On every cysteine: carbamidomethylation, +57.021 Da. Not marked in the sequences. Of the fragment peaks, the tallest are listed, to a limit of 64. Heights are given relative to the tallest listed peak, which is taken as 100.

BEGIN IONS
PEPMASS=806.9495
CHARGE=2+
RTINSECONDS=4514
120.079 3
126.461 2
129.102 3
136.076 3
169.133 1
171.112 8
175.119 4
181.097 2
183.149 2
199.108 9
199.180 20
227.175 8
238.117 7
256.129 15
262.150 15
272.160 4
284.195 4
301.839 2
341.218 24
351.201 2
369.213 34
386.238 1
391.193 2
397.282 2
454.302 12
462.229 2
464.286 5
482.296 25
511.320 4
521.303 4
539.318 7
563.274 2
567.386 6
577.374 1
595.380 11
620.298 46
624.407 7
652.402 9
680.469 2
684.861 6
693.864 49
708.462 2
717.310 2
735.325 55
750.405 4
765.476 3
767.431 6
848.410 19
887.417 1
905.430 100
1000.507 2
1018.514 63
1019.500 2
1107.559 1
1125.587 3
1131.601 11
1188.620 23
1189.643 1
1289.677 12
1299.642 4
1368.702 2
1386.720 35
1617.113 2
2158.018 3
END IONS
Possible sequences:
1. ILPTGLLGLN(+0.98)GTAESR | 0.99
Modifications: deamidation on N10; Monoisotopic mass: 1611.8832 Da; Mass error: +0.8 ppm; Intensity explained: 91%; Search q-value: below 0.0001; Species: Sordaria macrospora
Peak assignments:
  175.119 y1+
  262.150 y2+
  391.193 y3+
  462.229 y4+
  563.274 y5+
  620.298 y6+
  735.325 y7+
  848.410 y8+
  905.430 y9+
  1018.514 y10+
  1131.601 y11+
  1188.620 y12+
  1289.677 y13+
  1386.720 y14+
  693.864 y14++
  750.405 y15++
  227.175 b2+
  482.296 b5+
  595.380 b6+
  708.462 b7+
  717.310 y7-H2O+
  887.417 y9-H2O+
  1000.507 y10-H2O+
  1368.702 y14-H2O+
  684.861 y14-H2O++
  464.286 b5-H2O+
  577.374 b6-H2O+
  199.180 a2+
  454.302 a5+
  567.386 a6+
  680.469 a7+
  171.112 int(GL)
  181.097 int(PT-H2O)
  199.108 int(PT)
  238.117 int(PTG-H2O)
  256.129 int(PTG)
  272.160 int(TGL)
  284.195 int(GLL)
  341.218 int(GLLG)
  369.213 int(LPTG)
  397.282 int(LLGL)
  539.318 int(PTGLLG)

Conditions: In terms of species, the sample is from Sordaria macrospora. Experimental condition: strain: R19027 (wild type); genotype: wild type; genome: PRJNA391581; material: mycelium; time: 7 days; medium: BMM liquid medium; method: trypsin digestion, pH 8. The proteins underwent trypsin digestion.